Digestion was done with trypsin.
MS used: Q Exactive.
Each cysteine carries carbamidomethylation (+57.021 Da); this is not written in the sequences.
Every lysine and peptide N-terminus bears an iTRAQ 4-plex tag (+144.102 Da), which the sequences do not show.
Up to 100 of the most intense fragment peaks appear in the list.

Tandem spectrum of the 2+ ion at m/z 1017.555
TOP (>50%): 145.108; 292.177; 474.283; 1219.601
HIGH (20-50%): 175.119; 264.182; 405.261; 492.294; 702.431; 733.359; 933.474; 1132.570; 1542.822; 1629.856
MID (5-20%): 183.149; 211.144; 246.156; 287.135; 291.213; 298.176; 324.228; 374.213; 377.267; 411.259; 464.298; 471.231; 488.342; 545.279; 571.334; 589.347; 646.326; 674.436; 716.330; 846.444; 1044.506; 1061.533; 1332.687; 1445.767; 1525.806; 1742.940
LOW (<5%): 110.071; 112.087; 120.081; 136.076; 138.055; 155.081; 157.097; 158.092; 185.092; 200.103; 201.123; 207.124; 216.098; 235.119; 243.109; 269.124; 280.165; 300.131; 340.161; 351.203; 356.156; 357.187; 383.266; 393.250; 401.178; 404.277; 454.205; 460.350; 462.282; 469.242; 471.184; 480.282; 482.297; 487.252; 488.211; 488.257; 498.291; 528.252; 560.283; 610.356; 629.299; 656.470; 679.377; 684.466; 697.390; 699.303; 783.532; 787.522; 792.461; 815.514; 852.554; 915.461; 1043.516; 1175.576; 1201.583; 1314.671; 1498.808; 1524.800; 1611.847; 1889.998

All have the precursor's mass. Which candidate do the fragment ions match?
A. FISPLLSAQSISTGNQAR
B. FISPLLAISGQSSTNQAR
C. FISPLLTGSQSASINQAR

FISPLLSAQSISTGNQAR, option A.

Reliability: confident
Peak annotations:
112.087,imm(R-17)
120.081,imm(F)
145.108,cleaved tag
157.097,internal-SP-28
158.092,y1-17
175.119,y1
183.149,internal-PL-28
185.092,internal-SP
200.103,internal-AQ
201.123,internal-IS
211.144,internal-PL
216.098,internal-QS
243.109,internal-NQ
246.156,y2
264.182,a1
269.124,internal-SAQ-18
280.165,internal-ISP-18
287.135,internal-SAQ
292.177,b1
298.176,internal-ISP
300.131,internal-GNQ
324.228,internal-PLL
357.187,y3-17
374.213,y3
377.267,a2
401.178,internal-TGNQ
405.261,b2
411.259,internal-ISPL
464.298,a3
471.231,y4-17
474.283,b3-18
482.297,internal-PLLSA
488.257,y4
492.294,b3
528.252,y5-17
545.279,y5
571.334,b4-18
589.347,b4
610.356,internal-PLLSAQ
629.299,y6-17
646.326,y6
674.436,a5
702.431,b5
716.330,y7-17
733.359,y7
787.522,a6
815.514,b6
846.444,y8
915.461,y9-18
933.474,y9
1043.516,y10-18
1044.506,y10-17
1061.533,y10
1132.570,y11
1201.583,y12-18
1219.601,y12
1314.671,y13-18
1332.687,y13
1445.767,y14
1524.800,y15-18
1525.806,y15-17
1542.822,y15
1611.847,y16-18
1629.856,y16
1742.940,y17